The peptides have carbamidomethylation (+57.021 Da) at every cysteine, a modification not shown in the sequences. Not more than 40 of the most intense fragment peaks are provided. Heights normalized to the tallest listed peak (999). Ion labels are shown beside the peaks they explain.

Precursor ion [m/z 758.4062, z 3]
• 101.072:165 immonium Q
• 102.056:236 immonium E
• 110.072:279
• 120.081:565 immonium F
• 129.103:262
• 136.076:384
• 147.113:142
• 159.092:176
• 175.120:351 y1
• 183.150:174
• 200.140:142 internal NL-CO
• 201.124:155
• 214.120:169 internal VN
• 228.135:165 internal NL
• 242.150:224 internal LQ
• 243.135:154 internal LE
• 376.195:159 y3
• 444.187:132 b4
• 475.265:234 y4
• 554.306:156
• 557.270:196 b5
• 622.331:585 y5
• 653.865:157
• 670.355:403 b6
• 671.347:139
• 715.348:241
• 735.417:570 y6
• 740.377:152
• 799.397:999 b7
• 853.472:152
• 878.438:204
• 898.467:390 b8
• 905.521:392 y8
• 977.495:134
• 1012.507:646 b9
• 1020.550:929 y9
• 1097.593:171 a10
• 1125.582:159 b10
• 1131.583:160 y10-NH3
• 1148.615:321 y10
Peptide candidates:
* DRGDLLEVNLQN[Deamidated]GILFVNSR, 99%
PTMs: deamidation on N12; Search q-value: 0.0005; Neutral mass: 2272.197 Da

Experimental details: Species listed for the study: Mus musculus and Rattus norvegicus. The proteins had been digested by trypsin. Fragment ions were generated by HCD.